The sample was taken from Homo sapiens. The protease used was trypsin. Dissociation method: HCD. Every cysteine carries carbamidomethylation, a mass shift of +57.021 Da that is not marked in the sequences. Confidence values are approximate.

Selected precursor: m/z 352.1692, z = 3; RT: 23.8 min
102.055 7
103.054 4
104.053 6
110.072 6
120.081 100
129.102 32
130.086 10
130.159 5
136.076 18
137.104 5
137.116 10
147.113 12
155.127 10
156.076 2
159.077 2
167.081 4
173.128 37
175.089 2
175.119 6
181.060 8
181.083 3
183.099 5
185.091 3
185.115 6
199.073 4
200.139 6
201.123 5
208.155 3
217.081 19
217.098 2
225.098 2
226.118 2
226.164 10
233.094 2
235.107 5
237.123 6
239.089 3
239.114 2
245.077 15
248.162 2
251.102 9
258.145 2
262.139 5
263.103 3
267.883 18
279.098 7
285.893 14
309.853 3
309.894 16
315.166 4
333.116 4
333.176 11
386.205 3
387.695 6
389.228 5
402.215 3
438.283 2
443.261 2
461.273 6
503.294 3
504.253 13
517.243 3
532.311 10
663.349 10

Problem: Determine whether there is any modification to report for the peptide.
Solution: No modification to report.

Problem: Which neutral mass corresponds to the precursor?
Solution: 1053.486 Da, the result of (m/z minus 1.00728) times 3.

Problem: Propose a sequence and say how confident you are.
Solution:
1. FDEMAKADK - very likely
2. FEDMAKADK - long shot
Another sequence also explains some of the peaks.

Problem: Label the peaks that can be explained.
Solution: immonium E (102.055), immonium M (104.053), immonium F (120.081), y1-H2O (129.102), y1-NH3 (130.086), y1 (147.113), a2 (235.107), y5-NH3(2+) (258.145), y2 (262.139), b2 (263.103), y3-H2O (315.166), y3 (333.176), internal AKAD (386.205), y7-H2O(2+) (387.695), internal MAKA (402.215), y4-H2O (443.261), y4 (461.273), y5 (532.311), y6 (663.349)

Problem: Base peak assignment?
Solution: m/z 120.081: immonium F, the immonium ion of phenylalanine.